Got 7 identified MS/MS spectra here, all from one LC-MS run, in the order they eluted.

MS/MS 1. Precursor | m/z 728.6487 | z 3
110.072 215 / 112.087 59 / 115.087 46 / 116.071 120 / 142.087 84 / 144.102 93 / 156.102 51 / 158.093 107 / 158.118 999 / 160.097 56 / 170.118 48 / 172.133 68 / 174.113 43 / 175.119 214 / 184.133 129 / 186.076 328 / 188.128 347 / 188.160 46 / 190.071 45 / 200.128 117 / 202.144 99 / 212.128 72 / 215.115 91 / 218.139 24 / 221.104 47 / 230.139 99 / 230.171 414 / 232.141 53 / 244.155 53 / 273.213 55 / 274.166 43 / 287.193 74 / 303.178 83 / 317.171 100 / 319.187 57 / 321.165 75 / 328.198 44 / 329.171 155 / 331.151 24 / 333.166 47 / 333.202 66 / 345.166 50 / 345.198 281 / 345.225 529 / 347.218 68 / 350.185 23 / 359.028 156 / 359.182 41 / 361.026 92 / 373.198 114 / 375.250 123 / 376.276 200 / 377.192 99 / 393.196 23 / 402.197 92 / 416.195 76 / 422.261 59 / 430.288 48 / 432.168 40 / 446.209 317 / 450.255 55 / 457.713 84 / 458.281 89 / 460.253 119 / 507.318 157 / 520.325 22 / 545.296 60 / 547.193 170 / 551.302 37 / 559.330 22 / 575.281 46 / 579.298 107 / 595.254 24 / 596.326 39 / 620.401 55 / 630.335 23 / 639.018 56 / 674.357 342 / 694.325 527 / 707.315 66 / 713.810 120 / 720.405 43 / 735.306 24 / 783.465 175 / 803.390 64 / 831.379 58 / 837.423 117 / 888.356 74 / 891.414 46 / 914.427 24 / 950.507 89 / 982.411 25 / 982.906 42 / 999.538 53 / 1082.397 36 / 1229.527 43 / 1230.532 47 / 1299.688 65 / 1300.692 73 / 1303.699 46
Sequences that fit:
* (tmt)-GYEDHM(ox)AEDC(cam)RDDIGR - almost certain
Mass error: +1.5 ppm
Intensity explained: 35%
Taxon: Mus musculus
Specificity: one end was not made by the enzyme
Annotation: 110.072 is immonium H, 112.087 is immonium R-NH3, 158.093 is y1-NH3, 175.119 is y1, 215.115 is y2-NH3, 230.171 is intact tag, 232.141 is y2, 287.193 is b1, 328.198 is y3-NH3, 345.225 is y3, 416.195 is b5++, 422.261 is a2, 432.168 is int. DC(cam)R, 446.209 is y7++, 450.255 is b2, 460.253 is y4, 547.193 is int. DC(cam)RD, 551.302 is a3, 575.281 is y5, 579.298 is b3, 595.254 is y10-NH3++, 694.325 is b4, 707.315 is prec-CH4SO+++, 803.390 is a5, 831.379 is b5, 891.414 is y7, 914.427 is b6-CH4SO, 1229.527 is b9-CH4SO, 1230.532 is b9-CH4SO isotope

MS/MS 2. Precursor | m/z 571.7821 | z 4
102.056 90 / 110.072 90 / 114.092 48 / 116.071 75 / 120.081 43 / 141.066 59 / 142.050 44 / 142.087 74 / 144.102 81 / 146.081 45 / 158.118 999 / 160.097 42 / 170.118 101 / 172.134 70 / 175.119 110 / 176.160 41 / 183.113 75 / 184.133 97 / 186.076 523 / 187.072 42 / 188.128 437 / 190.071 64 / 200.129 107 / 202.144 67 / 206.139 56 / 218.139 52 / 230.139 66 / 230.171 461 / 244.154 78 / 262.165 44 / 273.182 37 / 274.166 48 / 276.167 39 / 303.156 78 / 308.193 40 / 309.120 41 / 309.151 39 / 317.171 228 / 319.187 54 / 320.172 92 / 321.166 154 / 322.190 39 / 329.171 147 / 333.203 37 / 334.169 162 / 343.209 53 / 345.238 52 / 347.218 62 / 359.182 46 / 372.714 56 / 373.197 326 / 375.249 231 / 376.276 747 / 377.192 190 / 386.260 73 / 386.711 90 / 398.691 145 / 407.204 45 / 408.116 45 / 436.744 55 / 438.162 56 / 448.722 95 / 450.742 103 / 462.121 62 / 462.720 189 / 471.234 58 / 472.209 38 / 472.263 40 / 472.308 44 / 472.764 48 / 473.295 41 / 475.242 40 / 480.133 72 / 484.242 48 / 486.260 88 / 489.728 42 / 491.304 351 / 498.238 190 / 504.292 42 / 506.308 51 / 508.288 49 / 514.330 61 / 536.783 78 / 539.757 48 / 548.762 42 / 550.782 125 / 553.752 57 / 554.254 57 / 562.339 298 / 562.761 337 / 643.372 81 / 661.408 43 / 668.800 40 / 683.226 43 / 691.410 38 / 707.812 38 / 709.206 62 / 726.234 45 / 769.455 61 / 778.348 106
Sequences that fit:
* (tmt)-QREEQAEPDGTEVADK(tmt) plus an aluminium ion in place of three protons (+23.958 Da), site not determined - highly likely
Annotation: 102.056 is immonium E, 230.171 is intact tag, 322.190 is b3++, 376.276 is y1, 398.691 is b4++, 462.720 is b5++, 473.295 is y2-H2O, 489.728 is b6-NH3++, 491.304 is y2, 498.238 is b6++, 514.330 is b2, 553.752 is b7-H2O++, 554.254 is b7-H2O++ isotope, 562.339 is y3, 562.761 is b7++, 643.372 is b3, 661.408 is y4, 668.800 is b9++

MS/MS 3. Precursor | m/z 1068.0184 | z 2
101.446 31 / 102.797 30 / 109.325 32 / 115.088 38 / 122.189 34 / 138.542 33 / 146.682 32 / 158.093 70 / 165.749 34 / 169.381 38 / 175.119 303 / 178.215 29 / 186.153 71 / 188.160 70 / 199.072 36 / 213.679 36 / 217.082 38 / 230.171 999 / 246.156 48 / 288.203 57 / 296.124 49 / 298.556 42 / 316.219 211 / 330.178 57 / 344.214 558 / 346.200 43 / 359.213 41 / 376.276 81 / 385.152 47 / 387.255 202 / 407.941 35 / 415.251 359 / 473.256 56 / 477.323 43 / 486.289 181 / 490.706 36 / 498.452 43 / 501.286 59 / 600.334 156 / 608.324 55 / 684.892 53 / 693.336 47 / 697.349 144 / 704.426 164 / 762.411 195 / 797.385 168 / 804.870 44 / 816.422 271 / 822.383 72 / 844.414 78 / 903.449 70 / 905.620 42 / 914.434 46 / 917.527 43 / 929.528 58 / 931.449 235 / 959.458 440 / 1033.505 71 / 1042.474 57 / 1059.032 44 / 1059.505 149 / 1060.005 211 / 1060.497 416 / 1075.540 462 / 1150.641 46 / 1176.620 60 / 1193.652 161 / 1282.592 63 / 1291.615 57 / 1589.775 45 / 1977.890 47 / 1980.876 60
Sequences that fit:
* (tmt)-NAAD(-h2o)NFSEPSESSGAITAR - highly likely
Mass error: +4.3 ppm
Intensity explained: 63%
Taxon: Mus musculus
Annotation: 158.093 is y1-NH3, 175.119 is y1, 199.072 is int. SE-H2O, 217.082 is int. SE, 230.171 is intact tag, 246.156 is y2, 316.219 is a1, 330.178 is y3-NH3, 344.214 is b1, 387.255 is a2, 415.251 is b2, 486.289 is b3, 697.349 is b5, 762.411 is y8, 816.422 is a6, 844.414 is b6, 903.449 is a7, 931.449 is b7, 1042.474 is b8-H2O, 1059.505 is prec-NH3++, 1060.005 is prec-NH3++ isotope, 1060.497 is b8, 1075.540 is y11, 1291.615 is y13

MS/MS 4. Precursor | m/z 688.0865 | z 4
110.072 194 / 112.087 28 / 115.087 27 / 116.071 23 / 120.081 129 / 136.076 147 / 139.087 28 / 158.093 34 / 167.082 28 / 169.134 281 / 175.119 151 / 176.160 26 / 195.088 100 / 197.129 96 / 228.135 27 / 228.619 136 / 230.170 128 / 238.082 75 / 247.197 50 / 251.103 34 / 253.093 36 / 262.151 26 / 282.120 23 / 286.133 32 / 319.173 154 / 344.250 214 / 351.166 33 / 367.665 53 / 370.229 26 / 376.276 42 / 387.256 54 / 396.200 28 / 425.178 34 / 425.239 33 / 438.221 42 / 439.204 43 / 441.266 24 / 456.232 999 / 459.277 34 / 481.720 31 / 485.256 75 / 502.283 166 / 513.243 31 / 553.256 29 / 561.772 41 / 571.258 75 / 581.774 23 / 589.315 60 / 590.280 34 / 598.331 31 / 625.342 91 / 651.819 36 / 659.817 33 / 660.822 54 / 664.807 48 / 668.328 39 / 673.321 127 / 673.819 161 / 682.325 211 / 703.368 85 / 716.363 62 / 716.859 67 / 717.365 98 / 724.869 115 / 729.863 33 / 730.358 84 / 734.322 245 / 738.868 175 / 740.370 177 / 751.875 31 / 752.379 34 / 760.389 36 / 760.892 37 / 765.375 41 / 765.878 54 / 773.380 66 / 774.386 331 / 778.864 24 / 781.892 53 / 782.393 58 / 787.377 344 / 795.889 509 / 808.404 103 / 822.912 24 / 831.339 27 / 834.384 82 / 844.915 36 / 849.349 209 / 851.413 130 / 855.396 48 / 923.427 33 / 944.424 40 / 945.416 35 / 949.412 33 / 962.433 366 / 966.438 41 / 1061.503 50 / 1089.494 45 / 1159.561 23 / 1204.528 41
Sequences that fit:
* (tmt)-RDSFDDRGPSLN(deam)PVLDYDHGSR with an M+1 precursor - highly likely
Intensity explained: 57%
Annotation: 110.072 is immonium H, 112.087 is immonium R-NH3, 120.081 is immonium F, 136.076 is immonium Y, 158.093 is y1-NH3, 169.134 is int. PV-CO, 175.119 is y1, 195.088 is int. HG, 197.129 is int. PV, 228.619 is y4++, 230.170 is intact tag, 253.093 is int. DH, 262.151 is y2, 282.120 is int. HGS, 286.133 is y5++, 319.173 is y3, 367.665 is y6++, 425.178 is y7++, 425.239 is int. LN(deam)PV, 438.221 is y4-H2O, 439.204 is y4-NH3, 456.232 is y4, 481.720 is y8++, 571.258 is y5, 673.321 is b10-NH3++, 673.819 is b10-NH3++ isotope, 729.863 is b11-NH3++, 730.358 is b11-NH3++ isotope, 734.322 is y6, 787.377 is b12-NH3++, 795.889 is b12++, 831.339 is y7-H2O, 849.349 is y7, 944.424 is y8-H2O, 962.433 is y8, 1061.503 is y9

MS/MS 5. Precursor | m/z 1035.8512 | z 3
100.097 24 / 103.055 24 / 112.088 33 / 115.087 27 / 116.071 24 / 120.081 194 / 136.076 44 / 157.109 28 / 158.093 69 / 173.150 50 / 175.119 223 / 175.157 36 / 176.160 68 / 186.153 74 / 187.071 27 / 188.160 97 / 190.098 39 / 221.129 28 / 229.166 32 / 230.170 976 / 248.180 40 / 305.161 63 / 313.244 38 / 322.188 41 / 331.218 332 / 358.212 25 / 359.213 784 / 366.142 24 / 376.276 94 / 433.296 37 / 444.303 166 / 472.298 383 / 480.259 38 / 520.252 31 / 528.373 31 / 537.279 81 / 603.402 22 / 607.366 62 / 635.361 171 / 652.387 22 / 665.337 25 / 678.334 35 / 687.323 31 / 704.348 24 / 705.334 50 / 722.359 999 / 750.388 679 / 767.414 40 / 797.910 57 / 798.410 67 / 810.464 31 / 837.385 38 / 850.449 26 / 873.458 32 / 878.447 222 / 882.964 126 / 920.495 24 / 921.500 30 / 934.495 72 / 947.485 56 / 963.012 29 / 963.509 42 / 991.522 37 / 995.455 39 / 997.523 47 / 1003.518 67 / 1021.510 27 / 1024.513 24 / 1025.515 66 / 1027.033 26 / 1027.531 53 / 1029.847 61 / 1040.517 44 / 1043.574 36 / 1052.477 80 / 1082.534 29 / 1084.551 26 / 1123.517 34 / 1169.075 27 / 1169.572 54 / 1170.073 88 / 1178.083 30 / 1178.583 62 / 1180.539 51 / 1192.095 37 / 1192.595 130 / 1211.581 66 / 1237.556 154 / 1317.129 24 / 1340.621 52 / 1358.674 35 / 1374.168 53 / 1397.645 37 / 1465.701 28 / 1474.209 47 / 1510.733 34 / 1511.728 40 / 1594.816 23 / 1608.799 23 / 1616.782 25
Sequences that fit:
* (tmt)-EIYDQFGEEGLK(tmt)GGAGGTDGQGGTFR with an M+1 precursor - highly likely
Intensity explained: 84%
Taxon: Mus musculus
Annotation: 112.088 is immonium R-NH3, 120.081 is immonium F, 136.076 is immonium Y, 157.109 is y1-H2O, 158.093 is y1-NH3, 175.119 is y1, 187.071 is int. GE, 230.170 is intact tag, 305.161 is y2-NH3, 322.188 is y2, 331.218 is a1, 359.213 is b1, 444.303 is a2, 472.298 is b2, 480.259 is y4, 520.252 is y5-NH3, 528.373 is int. GLK(tmt), 537.279 is y5, 607.366 is a3, 635.361 is b3, 665.337 is y6, 704.348 is y7-H2O, 705.334 is y7-NH3, 722.359 is y7, 750.388 is b4, 797.910 is y15++, 798.410 is y15++ isotope, 837.385 is y8, 850.449 is a5, 878.447 is b5, 882.964 is y17++, 934.495 is b12++, 947.485 is y18++, 963.012 is b13++, 963.509 is b13++ isotope, 991.522 is b14++, 995.455 is y10, 997.523 is a6, 1025.515 is b6, 1027.033 is b15++, 1027.531 is b15++ isotope, 1029.847 is prec-NH3+++, 1040.517 is y20++, 1052.477 is y11, 1082.534 is b7, 1123.517 is y12, 1169.075 is y22-H2O++, 1169.572 is y22-NH3++, 1170.073 is y22-NH3++ isotope, 1178.083 is y22++, 1178.583 is y22++ isotope, 1180.539 is y13, 1192.095 is b19++, 1192.595 is b19++ isotope, 1211.581 is b8, 1237.556 is y14, 1317.129 is y24++, 1340.621 is b9, 1397.645 is b10, 1510.733 is b11, 1511.728 is b11 isotope, 1594.816 is y15

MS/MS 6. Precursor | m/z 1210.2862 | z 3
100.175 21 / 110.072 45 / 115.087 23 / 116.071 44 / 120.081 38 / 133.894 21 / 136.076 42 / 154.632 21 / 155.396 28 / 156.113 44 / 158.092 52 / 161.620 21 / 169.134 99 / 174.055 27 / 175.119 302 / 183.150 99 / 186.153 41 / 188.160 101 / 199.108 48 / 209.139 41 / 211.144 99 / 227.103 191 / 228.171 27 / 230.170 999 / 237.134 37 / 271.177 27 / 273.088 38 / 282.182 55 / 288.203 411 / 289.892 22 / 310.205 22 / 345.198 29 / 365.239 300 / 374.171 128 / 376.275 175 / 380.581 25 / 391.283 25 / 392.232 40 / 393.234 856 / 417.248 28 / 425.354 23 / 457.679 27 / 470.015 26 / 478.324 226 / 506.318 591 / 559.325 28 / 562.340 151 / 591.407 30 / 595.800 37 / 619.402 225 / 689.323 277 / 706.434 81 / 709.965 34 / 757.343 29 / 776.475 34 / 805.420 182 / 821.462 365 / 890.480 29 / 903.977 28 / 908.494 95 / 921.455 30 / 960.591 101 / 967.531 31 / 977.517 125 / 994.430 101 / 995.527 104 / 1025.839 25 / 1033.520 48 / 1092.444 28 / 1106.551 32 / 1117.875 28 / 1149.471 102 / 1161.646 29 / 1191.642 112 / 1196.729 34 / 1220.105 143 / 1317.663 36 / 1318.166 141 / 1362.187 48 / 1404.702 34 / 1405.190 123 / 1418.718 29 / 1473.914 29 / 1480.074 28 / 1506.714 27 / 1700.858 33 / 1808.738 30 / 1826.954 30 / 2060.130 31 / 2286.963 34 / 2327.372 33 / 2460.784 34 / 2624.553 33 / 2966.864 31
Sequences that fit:
* (tmt)-YILSDSSPVPEFPLAYLTSENRDVW(diox)AELR - highly likely
Mass error: +1.9 ppm
Intensity explained: 69%
Taxon: Mus musculus
Annotation: 120.081 is immonium F, 136.076 is immonium Y, 158.092 is y1-NH3, 175.119 is y1, 183.150 is int. PL-CO, 199.108 is int. PE-CO, 211.144 is int. PL, 227.103 is int. PE, 230.170 is intact tag, 271.177 is y2-NH3, 282.182 is int. PLA, 288.203 is y2, 365.239 is a1, 374.171 is int. PEF, 393.234 is b1, 417.248 is y3, 478.324 is a2, 506.318 is b2, 591.407 is a3, 595.800 is y9++, 619.402 is b3, 689.323 is y5-NH3, 706.434 is b4, 805.420 is y6, 821.462 is b5, 890.480 is b6-H2O, 908.494 is b6, 967.531 is a7, 977.517 is b7-H2O, 995.527 is b7, 1106.551 is y18++, 1191.642 is b9, 1317.663 is y22++, 1404.702 is y24++

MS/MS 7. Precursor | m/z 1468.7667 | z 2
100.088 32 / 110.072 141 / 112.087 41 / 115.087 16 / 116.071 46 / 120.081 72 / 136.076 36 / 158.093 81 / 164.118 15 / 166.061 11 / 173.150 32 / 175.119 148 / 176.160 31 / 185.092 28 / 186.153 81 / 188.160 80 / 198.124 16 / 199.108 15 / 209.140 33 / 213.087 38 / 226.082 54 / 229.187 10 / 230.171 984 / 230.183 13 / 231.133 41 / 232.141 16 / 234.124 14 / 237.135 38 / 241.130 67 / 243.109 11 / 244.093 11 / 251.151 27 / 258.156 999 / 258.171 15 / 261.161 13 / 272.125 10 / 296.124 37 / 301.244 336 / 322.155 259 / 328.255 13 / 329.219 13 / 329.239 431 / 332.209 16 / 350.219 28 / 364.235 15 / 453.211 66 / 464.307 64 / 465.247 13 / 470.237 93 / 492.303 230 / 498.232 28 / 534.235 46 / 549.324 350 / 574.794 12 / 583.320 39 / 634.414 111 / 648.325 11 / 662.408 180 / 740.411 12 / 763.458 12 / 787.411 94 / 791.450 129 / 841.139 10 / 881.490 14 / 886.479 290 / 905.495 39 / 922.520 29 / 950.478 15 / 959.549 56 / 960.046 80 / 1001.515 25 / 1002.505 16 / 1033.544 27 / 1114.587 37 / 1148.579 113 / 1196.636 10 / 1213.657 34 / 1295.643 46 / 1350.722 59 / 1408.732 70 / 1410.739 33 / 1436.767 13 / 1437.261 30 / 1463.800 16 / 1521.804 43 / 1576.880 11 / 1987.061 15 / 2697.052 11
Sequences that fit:
* (tmt)-VYGIENQDFLLHVLDVGFLPDM(ox)R with an M+1 precursor - almost certain
Intensity explained: 84%
Taxon: Mus musculus
Annotation: 110.072 is immonium H, 112.087 is immonium R-NH3, 120.081 is immonium F, 136.076 is immonium Y, 158.093 is y1-NH3, 175.119 is y1, 185.092 is int. PD-CO, 209.140 is int. HV-CO, 213.087 is int. PD, 226.082 is int. EN-H2O, 230.171 is intact tag, 237.135 is int. HV, 243.109 is int. NQ, 244.093 is int. EN, 251.151 is int. LH, 258.156 is y2-CH4SO, 261.161 is int. FL, 272.125 is int. DVG, 301.244 is a1, 322.155 is y2, 329.239 is b1, 350.219 is int. LHV, 364.235 is int. LLH, 464.307 is a2, 465.247 is int. HVLD, 470.237 is y4-CH4SO, 492.303 is b2, 534.235 is y4, 549.324 is b3, 583.320 is y5-CH4SO, 634.414 is a4, 662.408 is b4, 763.458 is a5, 787.411 is y7-CH4SO, 791.450 is b5, 886.479 is y8-CH4SO, 905.495 is b6, 950.478 is y8, 1033.544 is b7, 1114.587 is y10-CH4SO, 1148.579 is b8, 1213.657 is y11-CH4SO, 1295.643 is b9, 1350.722 is y12-CH4SO, 1408.732 is b10, 1463.800 is y13-CH4SO, 1521.804 is b11, 1576.880 is y14-CH4SO

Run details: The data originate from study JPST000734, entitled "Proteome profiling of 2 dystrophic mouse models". Taxon: Mus musculus. Sample details: strain: C57BL/6 background; material: tibialis anterior muscle; health: mixed: healthy and Duchenne muscular dystrophy models; multiplexed genotypes: wild type, mdx, mdx52 (3 mice each); fraction: IEF fraction 24. Protease for the digest: trypsin. Fragmentation was carried out by HCD, with Q Exactive as the instrument.